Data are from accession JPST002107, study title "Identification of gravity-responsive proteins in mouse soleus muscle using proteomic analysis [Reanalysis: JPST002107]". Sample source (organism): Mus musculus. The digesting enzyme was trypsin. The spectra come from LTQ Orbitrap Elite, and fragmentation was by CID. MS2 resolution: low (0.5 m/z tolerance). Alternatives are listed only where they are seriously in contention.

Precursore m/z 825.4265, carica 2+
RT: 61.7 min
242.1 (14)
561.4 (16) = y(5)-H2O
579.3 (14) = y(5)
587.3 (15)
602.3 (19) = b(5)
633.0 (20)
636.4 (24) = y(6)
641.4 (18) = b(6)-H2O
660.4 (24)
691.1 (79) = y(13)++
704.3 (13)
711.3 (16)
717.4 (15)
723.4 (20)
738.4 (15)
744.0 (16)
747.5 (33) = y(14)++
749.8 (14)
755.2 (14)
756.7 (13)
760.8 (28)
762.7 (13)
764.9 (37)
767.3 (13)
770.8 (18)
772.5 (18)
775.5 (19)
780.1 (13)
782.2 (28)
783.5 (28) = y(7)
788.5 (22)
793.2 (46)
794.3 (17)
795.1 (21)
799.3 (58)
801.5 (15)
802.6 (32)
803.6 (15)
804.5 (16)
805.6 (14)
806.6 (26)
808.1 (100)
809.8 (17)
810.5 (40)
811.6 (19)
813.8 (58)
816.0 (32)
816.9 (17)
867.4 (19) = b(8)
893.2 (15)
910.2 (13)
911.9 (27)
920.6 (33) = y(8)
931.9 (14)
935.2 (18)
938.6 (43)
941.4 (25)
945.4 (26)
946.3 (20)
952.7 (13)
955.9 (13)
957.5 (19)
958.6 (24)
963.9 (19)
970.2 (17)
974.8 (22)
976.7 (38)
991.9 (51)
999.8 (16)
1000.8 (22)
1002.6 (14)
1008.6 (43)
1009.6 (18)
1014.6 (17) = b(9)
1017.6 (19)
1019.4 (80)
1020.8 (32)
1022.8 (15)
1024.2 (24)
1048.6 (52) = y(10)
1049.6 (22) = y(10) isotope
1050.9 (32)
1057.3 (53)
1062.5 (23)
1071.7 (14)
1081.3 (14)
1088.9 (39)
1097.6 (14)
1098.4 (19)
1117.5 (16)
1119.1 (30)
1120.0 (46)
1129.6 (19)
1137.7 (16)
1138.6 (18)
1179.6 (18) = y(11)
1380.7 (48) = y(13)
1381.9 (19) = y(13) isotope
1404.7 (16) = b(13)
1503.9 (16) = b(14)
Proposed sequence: (+57.02)-VLSNMGAHFGGYLVK (60%)
Observed mass: 1648.838 Da